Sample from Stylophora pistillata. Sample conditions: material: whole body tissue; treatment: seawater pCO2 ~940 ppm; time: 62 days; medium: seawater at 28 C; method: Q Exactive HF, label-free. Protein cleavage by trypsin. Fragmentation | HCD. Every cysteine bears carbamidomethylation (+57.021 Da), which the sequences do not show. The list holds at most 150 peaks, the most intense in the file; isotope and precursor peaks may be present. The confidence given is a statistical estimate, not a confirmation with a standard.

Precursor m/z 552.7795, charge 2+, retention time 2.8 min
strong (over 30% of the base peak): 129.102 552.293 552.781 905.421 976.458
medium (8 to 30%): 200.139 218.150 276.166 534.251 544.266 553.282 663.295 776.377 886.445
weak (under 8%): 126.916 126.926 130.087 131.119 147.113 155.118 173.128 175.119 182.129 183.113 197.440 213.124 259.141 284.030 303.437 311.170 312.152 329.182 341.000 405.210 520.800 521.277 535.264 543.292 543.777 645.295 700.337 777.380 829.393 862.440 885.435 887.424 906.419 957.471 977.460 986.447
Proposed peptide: KAELEEETR
Reliability: 99%
Mods: none; Mass error: -1.3 ppm; Matched intensity: 67%; Backbone bonds with an ion: 8 of 8; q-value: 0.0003; Protein match: Radixin (RDX, A0A2B4SZL5); Observed mass: 1103.544 Da; Stretches of unproven order: none
Interpreted peaks: 175.12 [y1], 276.17 [y2], 405.21 [y3], 534.25 [y4], 663.30 [y5], 776.38 [y6], 905.42 [y7], 976.46 [y8], 200.14 [b2], 329.18 [b3], 829.39 [b7], 259.14 [y2-NH3], 182.13 [b2-H2O], 183.11 [b2-NH3], 311.17 [b3-H2O], 312.15 [b3-NH3], 213.12 [b4-NH3^2], 543.78 [precursor-H2O^2], 544.27 [precursor-NH3^2], 552.78 [precursor^2], 553.28 [precursor^2+i], 777.38 [y6+i], 906.42 [y7+i], 977.46 [y8+i]